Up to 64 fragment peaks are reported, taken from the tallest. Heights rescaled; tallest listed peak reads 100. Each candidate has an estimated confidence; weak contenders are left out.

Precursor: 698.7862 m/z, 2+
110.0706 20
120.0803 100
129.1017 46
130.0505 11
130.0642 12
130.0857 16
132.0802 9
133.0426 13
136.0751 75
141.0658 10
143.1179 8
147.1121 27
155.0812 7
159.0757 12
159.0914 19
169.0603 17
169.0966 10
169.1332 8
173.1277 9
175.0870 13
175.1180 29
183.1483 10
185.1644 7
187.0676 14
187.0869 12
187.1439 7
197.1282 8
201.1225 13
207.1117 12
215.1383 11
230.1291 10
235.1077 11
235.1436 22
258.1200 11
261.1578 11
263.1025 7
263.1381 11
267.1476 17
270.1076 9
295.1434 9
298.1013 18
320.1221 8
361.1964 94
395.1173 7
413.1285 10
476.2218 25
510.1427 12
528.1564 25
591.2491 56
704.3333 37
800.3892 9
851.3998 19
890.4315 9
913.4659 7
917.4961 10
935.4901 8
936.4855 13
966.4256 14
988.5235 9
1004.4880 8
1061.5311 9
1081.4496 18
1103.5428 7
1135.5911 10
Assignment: EGEDDFLN[Deamidated]DWR
Conf.: very strong
PTMs: deamidation on N8
Formula: C60H81N15O24
Mass error: -0.0 ppm
Backbone bonds with an ion: 9 of 10
Neutral mass: 1395.558 Da
Assigned peaks:
175.1180: y1 +R
361.1964: y2 +W
476.2218: y3 +D
591.2491: y4 +N[Deamidated]
704.3333: y5 +L
851.3998: y6 +F
966.4256: y7 +D
1081.4496: y8 +D
187.0676: b2 +EG
169.0603: b2-H2O
298.1013: b3-H2O
413.1285: b4-H2O
528.1564: b5-H2O
159.0757: a2
235.1077: internal DF-CO
261.1578: internal FL
263.1025: internal DF
120.0803: Imm-F
159.0914: Imm-W

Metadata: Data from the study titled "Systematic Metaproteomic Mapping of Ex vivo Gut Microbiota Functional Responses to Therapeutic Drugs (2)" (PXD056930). Recorded for this sample: organism: human gut metagenome; material: feces (ex vivo cultured gut microbiota). Cleaved with trypsin. Spectra were acquired by HCD fragmentation; the instrument was Orbitrap Exploris 480.